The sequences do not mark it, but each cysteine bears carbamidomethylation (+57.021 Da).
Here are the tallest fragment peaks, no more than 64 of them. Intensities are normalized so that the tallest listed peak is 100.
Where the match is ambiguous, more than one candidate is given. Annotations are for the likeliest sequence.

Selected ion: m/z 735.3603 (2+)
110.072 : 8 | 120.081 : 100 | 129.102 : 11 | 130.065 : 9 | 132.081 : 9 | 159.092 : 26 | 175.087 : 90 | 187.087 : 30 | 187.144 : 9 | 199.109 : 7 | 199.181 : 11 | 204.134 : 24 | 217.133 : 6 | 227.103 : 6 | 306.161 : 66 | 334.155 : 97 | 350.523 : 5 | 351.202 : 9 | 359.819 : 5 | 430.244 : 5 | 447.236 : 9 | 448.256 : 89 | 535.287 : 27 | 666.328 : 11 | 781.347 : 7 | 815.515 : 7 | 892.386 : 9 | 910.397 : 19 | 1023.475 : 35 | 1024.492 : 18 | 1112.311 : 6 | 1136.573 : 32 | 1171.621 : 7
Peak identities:
m/z 120.081: F immonium
m/z 129.102: y1-H2O
m/z 159.092: W immonium
m/z 204.134: y2
m/z 306.161: a2
m/z 334.155: b2
m/z 351.202: y3
m/z 430.244: y4-H2O
m/z 447.236: b3
m/z 448.256: y4
m/z 535.287: y5
m/z 666.328: y6
m/z 781.347: y7
m/z 892.386: y8-H2O
m/z 910.397: y8
m/z 1023.475: y9
m/z 1136.573: y10
First choice: FWIIEDMSPFGK (0.99)
Share of listed intensity explained: 71%; Bond coverage: 9 of 11; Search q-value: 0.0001

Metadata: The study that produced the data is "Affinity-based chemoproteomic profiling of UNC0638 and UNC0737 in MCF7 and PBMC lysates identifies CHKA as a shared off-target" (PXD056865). Sample from Homo sapiens. The sample: strain: MCF7; material: whole cell lysate; extract: affinity pull-down on immobilised UNC0965 (biotinylated UNC0638). The enzyme used for digestion was trypsin. The mass spectrometer was Q Exactive. Fragment m/z values are singly charged equivalents where a charge could be assigned, and as recorded otherwise.